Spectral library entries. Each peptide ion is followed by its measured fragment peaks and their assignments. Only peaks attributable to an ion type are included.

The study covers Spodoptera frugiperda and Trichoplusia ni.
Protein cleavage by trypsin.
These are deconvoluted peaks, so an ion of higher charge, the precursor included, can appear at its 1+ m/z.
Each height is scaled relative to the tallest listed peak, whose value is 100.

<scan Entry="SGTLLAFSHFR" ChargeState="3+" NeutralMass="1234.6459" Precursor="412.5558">
<peak_mz>120.081 158.093 230.129 322.187 347.177 459.251 546.279 693.350 764.388 877.468</peak_mz>
<i>13.1 100.0 9.9 7.8 10.8 9.3 25.2 45.2 68.8 21.1</i>
<label>"F immonium" "y_1-NH3+" "y_3++" "y_2+" "y_5++" "y_3+" "y_4+" "y_5+" "y_6+" "y_7+"</label>
</scan>
Assignment confidence: high, 99%

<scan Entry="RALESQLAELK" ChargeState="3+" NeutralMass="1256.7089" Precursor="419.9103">
<peak_mz>129.102 130.086 147.113 185.129 198.088 201.087 216.098 228.145 260.197 313.235 314.170 341.229 371.229 442.281 460.276 470.273 539.295 557.305 573.367 657.373 684.397 685.368</peak_mz>
<i>35.5 19.9 38.5 8.9 8.9 27.6 19.6 16.2 63.1 44.7 37.3 87.3 21.4 29.7 83.2 100.0 33.1 30.8 36.5 12.9 18.6 63.1</i>
<label>"y_1-H2O+" "y_1-NH3+" "y_1+" "AL internal" "SQ-H2O internal" "AE internal" "SQ internal" "b_2+" "y_2+" "a_3+" "ALE internal" "b_3+" "y_3-H2O+" "a_4+" "y_4+" "b_4+" "b_5-H2O+" "b_5+" "y_5+" "a_6+" "y_6-NH3+" "b_6+"</label>
</scan>
Assignment confidence: high, 99%

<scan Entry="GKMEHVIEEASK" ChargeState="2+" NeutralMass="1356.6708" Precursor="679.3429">
<peak_mz>129.102 147.113 186.125 234.146 583.264 676.354 682.340 775.424 912.479 924.460 1041.523 1172.568</peak_mz>
<i>100.0 35.8 29.4 52.0 28.8 66.1 72.5 34.4 79.0 24.0 54.5 33.4</i>
<label>"y_1-H2O+" "y_1+" "b_2+" "y_2+" "b_5+" "y_6+" "b_6+" "y_7+" "y_8+" "b_8+" "y_9+" "y_10+"</label>
</scan>
Assignment confidence: high, 99%

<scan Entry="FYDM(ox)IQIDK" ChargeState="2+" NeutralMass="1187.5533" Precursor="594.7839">
<peak_mz>120.081 129.103 130.087 136.076 147.113 262.140 263.070 283.144 375.225 376.155 503.284 504.214 616.369 699.401 763.404 814.431 878.432 977.496 1041.495</peak_mz>
<i>87.5 15.1 9.8 62.7 22.1 20.3 16.3 100.0 16.5 9.1 18.5 11.0 13.0 12.4 15.3 81.1 97.7 28.5 44.1</i>
<label>"F immonium" "y_1-H2O+" "y_1-NH3+" "Y immonium" "y_1+" "y_2+" "DM(ox) internal" "a_2+" "y_3+" "DM(ox)I internal" "y_4+" "DM(ox)IQ internal" "y_5+" "y_6-CH4SO+" "y_6+" "y_7-CH4SO+" "y_7+" "y_8-CH4SO+" "y_8+"</label>
</scan>
Assignment confidence: high, 99%

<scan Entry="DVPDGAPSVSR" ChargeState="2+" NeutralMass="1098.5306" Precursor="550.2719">
<peak_mz>175.120 185.091 187.107 213.086 270.109 313.151 341.147 545.306 673.364 788.389 885.443</peak_mz>
<i>6.0 6.6 36.9 9.4 6.8 7.9 23.3 68.4 59.6 50.4 100.0</i>
<label>"y_1+" "PS internal" "a_2+" "PD internal" "PDG internal" "GAPS internal" "PDGA internal" "y_5+" "y_7+" "y_8+" "y_9+"</label>
</scan>
Assignment confidence: high, 99%